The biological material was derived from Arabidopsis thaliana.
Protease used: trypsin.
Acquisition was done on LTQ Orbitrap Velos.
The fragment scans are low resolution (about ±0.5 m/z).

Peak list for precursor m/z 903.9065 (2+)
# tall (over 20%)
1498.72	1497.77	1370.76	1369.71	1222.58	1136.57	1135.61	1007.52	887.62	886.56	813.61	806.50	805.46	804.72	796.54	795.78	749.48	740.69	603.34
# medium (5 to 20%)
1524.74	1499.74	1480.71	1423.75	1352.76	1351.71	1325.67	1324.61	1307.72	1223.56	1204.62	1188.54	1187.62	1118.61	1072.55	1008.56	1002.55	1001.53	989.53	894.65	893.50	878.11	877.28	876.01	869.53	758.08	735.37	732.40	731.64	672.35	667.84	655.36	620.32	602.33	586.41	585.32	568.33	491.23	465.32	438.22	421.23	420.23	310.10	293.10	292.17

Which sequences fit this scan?
GPQTVHDASNQSFQQY
How sure: 99%
Other possibilities: -

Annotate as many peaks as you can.
b15^2 813.61
b13 1369.71
b11 1135.61
b14 1497.77
b6-NH3 603.34
b8 806.50
b12 1222.58
b14 M+1 1498.72
b13 M+1 1370.76
b11 M+1 1136.57
b14^2 749.48
b10 1007.52
b6-H2O 602.33
b9 893.50
y11 1324.61
b6 620.32
y8 1001.53
b7 735.37
y3-NH3 421.23
b13-NH3 1352.76
b9 M+1 894.65
y2 310.10
y2-H2O 292.17
y5 672.35
y11 M+1 1325.67
y3-H2O 420.23
b12 M+1 1223.56
b10 M+1 1008.56
y8 M+1 1002.55
y5-NH3 655.36
y3 438.22
b14-NH3 1480.71
b13-H2O 1351.71
b10-H2O 989.53
y10 1187.62
b5-H2O 465.32
y12 1423.75
y4 585.32
b11-NH3 1118.61
y13 1524.74
y10 M+1 1188.54
b12-H2O 1204.62
y9 1072.55
y11-NH3 1307.72